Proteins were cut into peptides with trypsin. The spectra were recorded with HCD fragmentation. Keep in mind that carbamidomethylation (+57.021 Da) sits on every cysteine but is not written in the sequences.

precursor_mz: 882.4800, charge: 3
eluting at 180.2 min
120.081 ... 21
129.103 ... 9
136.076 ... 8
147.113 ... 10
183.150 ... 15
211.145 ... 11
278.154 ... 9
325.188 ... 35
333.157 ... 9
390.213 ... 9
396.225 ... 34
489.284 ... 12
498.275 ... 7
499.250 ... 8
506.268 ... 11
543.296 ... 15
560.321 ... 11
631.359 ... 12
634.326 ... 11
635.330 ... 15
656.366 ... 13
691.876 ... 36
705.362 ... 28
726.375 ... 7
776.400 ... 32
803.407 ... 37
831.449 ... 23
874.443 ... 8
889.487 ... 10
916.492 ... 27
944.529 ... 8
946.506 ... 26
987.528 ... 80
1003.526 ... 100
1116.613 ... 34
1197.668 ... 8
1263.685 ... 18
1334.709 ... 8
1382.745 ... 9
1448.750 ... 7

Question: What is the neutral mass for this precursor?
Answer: 2644.418 Da, obtained as 3 × (m/z − 1.00728).

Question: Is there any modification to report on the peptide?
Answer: Yes. On the peptide: acetylation on the N-terminus.

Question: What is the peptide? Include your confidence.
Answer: [Acetyl]-LAYVAAGDLAPINAFIGGLAAQEVMK
Est. probability: 0.90

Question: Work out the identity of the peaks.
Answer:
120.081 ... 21 [immonium F]
129.103 ... 9 [y1-H2O]
136.076 ... 8 [immonium Y]
147.113 ... 10 [y1]
183.150 ... 15 [int PI-CO]
211.145 ... 11 [int PI]
278.154 ... 9 [y2]
325.188 ... 35 [int PIN]
333.157 ... 9 [int NAF]
390.213 ... 9 [?]
396.225 ... 34 [int APIN]
489.284 ... 12 [?]
498.275 ... 7 [?]
499.250 ... 8 [?]
506.268 ... 11 [y4]
543.296 ... 15 [int PINAF]
560.321 ... 11 [?]
631.359 ... 12 [?]
634.326 ... 11 [y5]
635.330 ... 15 [?]
656.366 ... 13 [?]
691.876 ... 36 [?]
705.362 ... 28 [y6]
726.375 ... 7 [?]
776.400 ... 32 [y7]
803.407 ... 37 [b8]
831.449 ... 23 [?]
874.443 ... 8 [?]
889.487 ... 10 [y8]
916.492 ... 27 [b9]
944.529 ... 8 [?]
946.506 ... 26 [y9]
987.528 ... 80 [b10]
1003.526 ... 100 [y10]
1116.613 ... 34 [y11]
1197.668 ... 8 [b12]
1263.685 ... 18 [y12]
1334.709 ... 8 [y13]
1382.745 ... 9 [b14]
1448.750 ... 7 [y14]

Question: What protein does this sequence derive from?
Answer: Ubiquitin-like modifier-activating enzyme 1 (UBA1, P22314), residues 386 to 411.

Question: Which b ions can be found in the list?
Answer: b8, b9, b10, b12 and b14.

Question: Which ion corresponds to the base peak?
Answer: mz=1003.526; ion=y10; description=the last 10 residues (GGLAAQEVMK), charge 1+